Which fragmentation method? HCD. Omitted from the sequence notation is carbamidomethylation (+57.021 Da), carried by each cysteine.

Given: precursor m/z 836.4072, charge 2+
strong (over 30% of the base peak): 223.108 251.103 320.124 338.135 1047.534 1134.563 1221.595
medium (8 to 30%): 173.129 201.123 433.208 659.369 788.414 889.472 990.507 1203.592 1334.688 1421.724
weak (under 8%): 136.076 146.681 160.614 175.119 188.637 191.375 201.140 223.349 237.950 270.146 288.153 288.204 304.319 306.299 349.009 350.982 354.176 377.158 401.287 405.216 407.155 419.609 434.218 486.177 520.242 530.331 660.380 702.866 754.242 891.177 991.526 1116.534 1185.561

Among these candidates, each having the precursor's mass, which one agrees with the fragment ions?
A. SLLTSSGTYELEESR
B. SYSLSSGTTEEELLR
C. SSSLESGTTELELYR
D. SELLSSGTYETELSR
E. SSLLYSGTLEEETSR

Choice B, SYSLSSGTTEEELLR. In terms of matched b and y ions, the counts are 3 for A, 15 for B, 1 for C, 1 for D and 2 for E.

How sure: 0.99
Ion assignments:
- immonium Y, 136.076
- int SL-CO, 173.129
- y1, 175.119
- int SL, 201.123
- a2, 223.108
- b2, 251.103
- int SLS-H2O, 270.146
- int SLS, 288.153
- y2, 288.204
- b3-H2O, 320.124
- b3, 338.135
- y3, 401.287
- b4-H2O, 433.208
- b5-H2O, 520.242
- y4, 530.331
- y5, 659.369
- y6, 788.414
- y7, 889.472
- y8, 990.507
- y9, 1047.534
- y10, 1134.563
- y11-H2O, 1203.592
- y11, 1221.595
- y12, 1334.688
- y13, 1421.724